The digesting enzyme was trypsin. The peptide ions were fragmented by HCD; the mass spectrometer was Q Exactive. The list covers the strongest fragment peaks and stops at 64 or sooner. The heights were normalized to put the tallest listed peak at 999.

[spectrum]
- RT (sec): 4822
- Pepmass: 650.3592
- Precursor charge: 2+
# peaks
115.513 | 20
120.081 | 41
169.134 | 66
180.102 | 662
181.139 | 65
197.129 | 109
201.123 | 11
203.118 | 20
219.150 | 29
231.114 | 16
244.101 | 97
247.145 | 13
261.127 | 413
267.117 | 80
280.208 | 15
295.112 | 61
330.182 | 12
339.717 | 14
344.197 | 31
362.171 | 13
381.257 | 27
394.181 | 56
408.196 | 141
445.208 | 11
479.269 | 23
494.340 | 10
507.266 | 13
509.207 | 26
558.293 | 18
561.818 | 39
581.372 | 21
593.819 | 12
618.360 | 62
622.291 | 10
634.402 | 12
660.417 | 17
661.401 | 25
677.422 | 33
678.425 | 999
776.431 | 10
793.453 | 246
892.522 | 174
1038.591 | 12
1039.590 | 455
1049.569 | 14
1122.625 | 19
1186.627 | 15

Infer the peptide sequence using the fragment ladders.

From precursor m/z 650.3592 and charge 2+, the neutral mass comes to 1298.704 Da.

With water plus a proton (19.018) as the starting point, the y ladder from the C-terminus reads:
y1 181.139: +162.121 = R(+6.02)
y2 280.208: +99.069 = V
y3 381.257: +101.049 = T
y4 494.340: +113.083 = L/I
y5 581.372: +87.032 = S
y6 678.425: +97.053 = P
y7 793.453: +115.028 = D
y8 892.522: +99.069 = V
y9 1039.590: +147.068 = F
y10 1186.627: +147.037 = M(+15.99)
End of the y ladder to MH+: 113.08 = L/I

b ions: N-terminus first, starting mass one proton (1.007):
b2 261.127: +260.120 = a gap, perhaps L/I + M(+15.99), or P + Y
b3 408.196: +147.069 = F
b4 507.266: +99.070 = V
b5 622.291: +115.025 = D

The peptide matched here is IM(+15.99)FVDPSLTVR(+6.02); its mass is calculated as 1298.700 Da. The mass differences alone cannot distinguish L from I.

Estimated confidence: 99%
Matched peaks: 678.425 -> y_6 | 1039.590 -> y_9 | 261.127 -> b_2 | 793.453 -> y_7 | 892.522 -> y_8 | 408.196 -> b_3 | 197.129 -> b_2-64 | 267.117 -> internal M(+15.99)F-28 | 181.139 -> y_1 | 618.360 -> p-64^2 | 295.112 -> internal M(+15.99)F | 394.181 -> internal M(+15.99)FV | 120.081 -> Imm-F | 561.818 -> y_10-64^2 | 344.197 -> b_3-64 | 219.150 -> internal FV-28 | 381.257 -> y_3 | 509.207 -> internal M(+15.99)FVD | 661.401 -> y_6-17 | 479.269 -> a_4 | 581.372 -> y_5 | 1122.625 -> y_10-64 | 558.293 -> b_5-64 | 660.417 -> y_6-18 | 280.208 -> y_2 | 1186.627 -> y_10 | 339.717 -> y_6^2 | 247.145 -> internal FV | 362.171 -> internal FVD | 507.266 -> b_4 | 593.819 -> y_10^2 | 201.123 -> internal SL | 494.340 -> y_4 | 622.291 -> b_5 | 776.431 -> y_7-17